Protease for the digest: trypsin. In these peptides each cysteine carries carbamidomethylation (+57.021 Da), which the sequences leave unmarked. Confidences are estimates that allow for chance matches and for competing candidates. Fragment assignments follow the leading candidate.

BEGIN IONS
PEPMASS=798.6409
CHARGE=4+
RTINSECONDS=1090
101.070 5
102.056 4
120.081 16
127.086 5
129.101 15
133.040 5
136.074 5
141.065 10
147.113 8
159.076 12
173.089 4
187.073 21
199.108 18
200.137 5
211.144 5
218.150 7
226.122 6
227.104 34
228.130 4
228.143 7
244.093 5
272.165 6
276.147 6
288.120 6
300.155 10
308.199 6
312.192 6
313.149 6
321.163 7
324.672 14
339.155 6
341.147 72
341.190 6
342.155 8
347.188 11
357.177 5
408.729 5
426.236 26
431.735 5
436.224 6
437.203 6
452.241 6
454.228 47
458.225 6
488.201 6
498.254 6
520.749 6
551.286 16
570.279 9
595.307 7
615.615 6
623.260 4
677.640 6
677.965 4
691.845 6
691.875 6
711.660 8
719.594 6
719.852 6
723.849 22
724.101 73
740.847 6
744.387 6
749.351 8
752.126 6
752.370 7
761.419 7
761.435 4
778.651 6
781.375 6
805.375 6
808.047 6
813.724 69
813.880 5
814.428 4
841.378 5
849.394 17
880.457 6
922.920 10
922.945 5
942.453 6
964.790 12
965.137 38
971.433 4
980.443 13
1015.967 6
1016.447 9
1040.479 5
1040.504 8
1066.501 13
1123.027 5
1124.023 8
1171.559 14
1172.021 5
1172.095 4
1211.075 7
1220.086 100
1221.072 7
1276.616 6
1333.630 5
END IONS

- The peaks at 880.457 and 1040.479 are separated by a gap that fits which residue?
  A difference of 160.022 is observed; it matches cysteine (C) with carbamidomethylation, residue mass 160.031.

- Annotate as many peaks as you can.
  * 101.07 = imm. Q
* 102.06 = imm. E
* 120.08 = imm. F
* 129.10 = y1-H2O
* 136.07 = imm. Y
* 147.11 = y1
* 159.08 = a2
* 187.07 = b2
* 199.11 = int PE-CO
* 211.14 = int IP
* 218.15 = y2
* 227.10 = int PE
* 244.09 = int EN
* 272.17 = a3
* 288.12 = int TAD
* 300.16 = b3
* 308.20 = int LPP
* 312.19 = int PLT
* 341.15 = int PEN
* 347.19 = y3
* 357.18 = int ENL
* 454.23 = int IPEN
* 458.23 = y4-NH3
* 488.20 = int EDKD
* 498.25 = int PLTAD
* 520.75 = y8 2+
* 551.29 = int PENLP
* 570.28 = y9 2+
* 595.31 = int PPLTAD
* 615.62 = y15 3+
* 623.26 = b6-NH3
* 677.64 = y17 3+
* 691.85 = y11 2+
* 723.85 = y25 4+
* 724.10 = y25 4+ iso1
* 740.85 = y12-NH3 2+
* 749.35 = y12 2+
* 752.13 = y26 4+
* 752.37 = y6
* 781.38 = y20 3+
* 805.38 = y13-NH3 2+
* 813.72 = y21 3+
* 813.88 = y13 2+
* 849.39 = y14 2+
* 880.46 = y7
* 922.92 = y15 2+
* 964.79 = y25 3+
* 971.43 = y16-H2O 2+
* 980.44 = y16 2+
* 1015.97 = y17 2+
* 1040.48 = y8
* 1066.50 = y18 2+
* 1123.03 = y19 2+
* 1171.56 = y20 2+
* 1211.08 = y21-H2O 2+
* 1220.09 = y21 2+
* 1276.62 = y22 2+
* 1333.63 = y23 2+

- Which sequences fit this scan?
  DAIPENLPPLTADFAEDKDVCKNYQEAK, very strong